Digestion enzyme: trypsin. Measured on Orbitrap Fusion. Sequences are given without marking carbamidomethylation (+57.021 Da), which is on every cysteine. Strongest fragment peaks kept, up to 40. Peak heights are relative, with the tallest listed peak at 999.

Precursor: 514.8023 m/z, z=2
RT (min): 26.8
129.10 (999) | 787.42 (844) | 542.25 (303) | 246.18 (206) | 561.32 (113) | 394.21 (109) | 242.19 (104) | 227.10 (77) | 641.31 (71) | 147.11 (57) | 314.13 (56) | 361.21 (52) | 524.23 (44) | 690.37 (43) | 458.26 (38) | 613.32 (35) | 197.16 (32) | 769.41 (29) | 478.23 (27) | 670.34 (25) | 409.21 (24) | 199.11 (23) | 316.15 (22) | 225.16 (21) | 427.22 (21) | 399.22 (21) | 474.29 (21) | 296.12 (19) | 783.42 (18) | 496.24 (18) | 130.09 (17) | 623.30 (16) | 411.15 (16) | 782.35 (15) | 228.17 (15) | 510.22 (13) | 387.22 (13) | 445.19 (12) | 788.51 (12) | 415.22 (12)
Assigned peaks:
- 147.11: y1
- 246.18: y2
- 361.21: y3
- 474.29: y4
- 561.32: y5
- 690.37: y6
- 787.42: y7
- 394.21: y7++
- 458.26: y8++
- 242.19: b2
- 783.42: b7
- 129.10: y1-H2O
- 130.09: y1-NH3
- 228.17: y2-H2O
- 769.41: y7-H2O
- 225.16: b2-NH3
- 199.11: int(PE-CO)
- 227.10: int(PE)
- 296.12: int(PES-H2O)
- 314.13: int(PES)
- 316.15: int(SID)
- 415.22: int(SIDV)
- 427.22: int(PESI)
- 445.19: int(ESID)
- 542.25: int(PESID)
- 641.31: int(PESIDV)
Leading candidate: LKPESIDVK
Confidence: 0.99
Modifications: none
Calculated mass: 1027.5914 Da
Share of listed intensity explained: 91%
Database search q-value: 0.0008
Order taken from the database: none